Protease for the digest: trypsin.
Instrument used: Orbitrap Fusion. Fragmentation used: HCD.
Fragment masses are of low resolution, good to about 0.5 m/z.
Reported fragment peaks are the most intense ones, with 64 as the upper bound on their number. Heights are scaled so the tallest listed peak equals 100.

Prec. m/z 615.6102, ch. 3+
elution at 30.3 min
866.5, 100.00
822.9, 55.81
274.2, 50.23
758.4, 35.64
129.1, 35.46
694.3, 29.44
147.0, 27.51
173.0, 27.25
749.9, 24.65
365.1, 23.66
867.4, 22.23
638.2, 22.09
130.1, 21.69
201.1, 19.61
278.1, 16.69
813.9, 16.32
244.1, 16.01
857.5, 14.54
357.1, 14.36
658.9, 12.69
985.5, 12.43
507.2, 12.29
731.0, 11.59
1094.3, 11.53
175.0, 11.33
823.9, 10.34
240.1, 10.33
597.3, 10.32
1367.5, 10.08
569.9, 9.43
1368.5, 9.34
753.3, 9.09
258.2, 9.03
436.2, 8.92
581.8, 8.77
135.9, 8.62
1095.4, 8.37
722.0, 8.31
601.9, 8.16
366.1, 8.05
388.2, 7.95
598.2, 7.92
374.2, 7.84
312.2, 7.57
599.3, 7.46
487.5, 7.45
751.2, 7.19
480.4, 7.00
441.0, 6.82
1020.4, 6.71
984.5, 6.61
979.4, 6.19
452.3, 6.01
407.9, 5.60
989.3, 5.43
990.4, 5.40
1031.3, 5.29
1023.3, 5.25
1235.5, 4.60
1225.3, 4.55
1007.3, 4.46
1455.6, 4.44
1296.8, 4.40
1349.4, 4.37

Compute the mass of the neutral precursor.
Computed: 1843.809 Da. Method: (m/z − 1.00728) × 3.

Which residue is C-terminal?
Lysine, written K.

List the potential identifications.
LSEQAERYDDMAASMK (very strong)

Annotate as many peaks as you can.
| m/z | ion |
|---|---|
| 129.1 | y1-H2O |
| 135.9 | immonium Y |
| 147.0 | y1 |
| 173.0 | a2 |
| 201.1 | b2 |
| 278.1 | y2 |
| 312.2 | b3-H2O |
| 365.1 | y3 |
| 366.1 | y3 isotope |
| 407.9 | b7 2+ |
| 436.2 | y4 |
| 480.4 | b8-H2O 2+ |
| 507.2 | y5 |
| 638.2 | y6 |
| 658.9 | y11 2+ |
| 694.3 | y12 2+ |
| 753.3 | y7 |
| 758.4 | y13 2+ |
| 813.9 | y14-H2O 2+ |
| 822.9 | y14 2+ |
| 857.5 | y15-H2O 2+ |
| 866.5 | y15 2+ |
| 1031.3 | y9 |

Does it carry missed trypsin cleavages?
Cleavage did not occur after R7; the total is 1.

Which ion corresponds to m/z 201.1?
m/z 201.1 is labelled b2, which refers to the first 2 residues (LS), charge 1+.